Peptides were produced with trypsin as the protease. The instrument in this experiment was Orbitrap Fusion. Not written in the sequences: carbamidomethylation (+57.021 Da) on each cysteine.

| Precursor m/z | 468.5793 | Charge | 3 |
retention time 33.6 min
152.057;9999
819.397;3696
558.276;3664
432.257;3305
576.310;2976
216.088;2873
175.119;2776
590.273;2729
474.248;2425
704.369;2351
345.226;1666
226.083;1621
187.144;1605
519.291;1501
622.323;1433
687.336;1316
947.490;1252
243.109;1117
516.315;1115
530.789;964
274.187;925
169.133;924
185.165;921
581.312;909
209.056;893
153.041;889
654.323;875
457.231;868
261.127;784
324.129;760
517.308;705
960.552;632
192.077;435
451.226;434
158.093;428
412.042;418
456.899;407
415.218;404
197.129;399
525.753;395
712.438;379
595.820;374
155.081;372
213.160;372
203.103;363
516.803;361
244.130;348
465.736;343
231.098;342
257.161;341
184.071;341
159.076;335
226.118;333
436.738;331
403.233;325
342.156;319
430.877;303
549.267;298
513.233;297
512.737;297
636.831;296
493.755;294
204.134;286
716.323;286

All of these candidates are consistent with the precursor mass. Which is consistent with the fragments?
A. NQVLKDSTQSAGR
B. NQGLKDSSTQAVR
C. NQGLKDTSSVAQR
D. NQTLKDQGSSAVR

Option D: NQTLKDQGSSAVR.

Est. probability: 99%
Fragment ions:
819.40 → y8
432.26 → y4
576.31 → y6
175.12 → y1
474.25 → y9²⁺
704.37 → y7
345.23 → y3
226.08 → b2-NH3
519.29 → y5
687.34 → y7-NH3
947.49 → y9
243.11 → b2
530.79 → y10²⁺
274.19 → y2
581.31 → y11²⁺
158.09 → y1-NH3
244.13 → internal KD
465.74 → y9-NH3²⁺
257.16 → y2-NH3
159.08 → internal SA
636.83 → y12-NH3²⁺